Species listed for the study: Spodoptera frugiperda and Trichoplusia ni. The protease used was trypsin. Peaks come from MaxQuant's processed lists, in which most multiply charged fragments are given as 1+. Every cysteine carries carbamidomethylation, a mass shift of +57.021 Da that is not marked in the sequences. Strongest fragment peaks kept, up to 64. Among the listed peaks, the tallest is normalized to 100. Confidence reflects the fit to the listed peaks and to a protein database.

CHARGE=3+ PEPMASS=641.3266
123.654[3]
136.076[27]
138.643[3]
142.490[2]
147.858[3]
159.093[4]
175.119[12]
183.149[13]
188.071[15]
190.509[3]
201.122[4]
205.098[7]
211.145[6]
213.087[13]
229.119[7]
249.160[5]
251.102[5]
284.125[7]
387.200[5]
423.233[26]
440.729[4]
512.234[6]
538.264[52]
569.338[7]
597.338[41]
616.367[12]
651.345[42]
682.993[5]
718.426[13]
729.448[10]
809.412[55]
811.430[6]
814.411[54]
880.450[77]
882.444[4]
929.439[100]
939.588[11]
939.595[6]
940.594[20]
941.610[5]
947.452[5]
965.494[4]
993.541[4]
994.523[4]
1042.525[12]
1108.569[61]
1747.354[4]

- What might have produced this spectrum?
  TERPIPN[+0.9840]ALDYIDFTR
Probability correct: 98%
Alternatives: none

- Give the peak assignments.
  136.076 immonium Y, 175.119 y1, 183.149 internal PI-28, 201.122 internal LD-28, 211.145 internal PI, 213.087 b2-18, 229.119 internal LD, 284.125 internal PN[+0.9840]A, 387.200 b3, 423.233 y3, 440.729 b8(2+), 512.234 internal PN[+0.9840]ALD, 538.264 y4, 569.338 a5, 597.338 b5, 651.345 y5, 809.412 b7, 814.411 y6, 880.450 b8, 929.439 y7, 993.541 b9, 1042.525 y8, 1108.569 b10